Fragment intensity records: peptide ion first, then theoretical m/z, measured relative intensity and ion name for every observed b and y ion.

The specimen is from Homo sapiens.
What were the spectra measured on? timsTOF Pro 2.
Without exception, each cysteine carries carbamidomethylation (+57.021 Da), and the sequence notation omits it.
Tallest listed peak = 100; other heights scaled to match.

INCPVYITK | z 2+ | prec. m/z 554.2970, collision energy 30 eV
228.134:10 (b2)
248.160:12 (y2)
361.245:16 (y3)
388.165:16 (b3)
485.218:14 (b4)
524.308:38 (y4)
584.286:4 (b5)
623.376:18 (y5)
720.429:100 (y6)
747.349:12 (b6)
880.460:39 (y7)
961.481:6 (b8)
994.503:12 (y8)

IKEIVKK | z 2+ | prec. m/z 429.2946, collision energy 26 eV
242.186:4 (b2)
275.208:9 (y2)
371.229:9 (b3)
374.276:9 (y3)
484.313:5 (b4)
487.360:15 (y4)
583.381:8 (b5)
616.403:100 (y5)
711.476:5 (b6)
744.498:65 (y6)

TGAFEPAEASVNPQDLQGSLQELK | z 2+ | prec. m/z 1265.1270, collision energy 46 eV
630.382:37 (y5)
874.394:19 (b9)
1060.495:100 (b11)
1174.537:63 (b12)
1355.717:40 (y12)
1469.759:67 (y13)
1568.828:93 (y14)

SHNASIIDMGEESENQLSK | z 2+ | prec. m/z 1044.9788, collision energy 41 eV
347.229:96 (y3)
410.178:51 (b4)
610.294:39 (b6)
723.378:29 (b7)
805.405:27 (y7)
934.448:77 (y8)
969.446:100 (b9)
1026.467:71 (b10)
1366.579:38 (y12)
1479.663:83 (y13)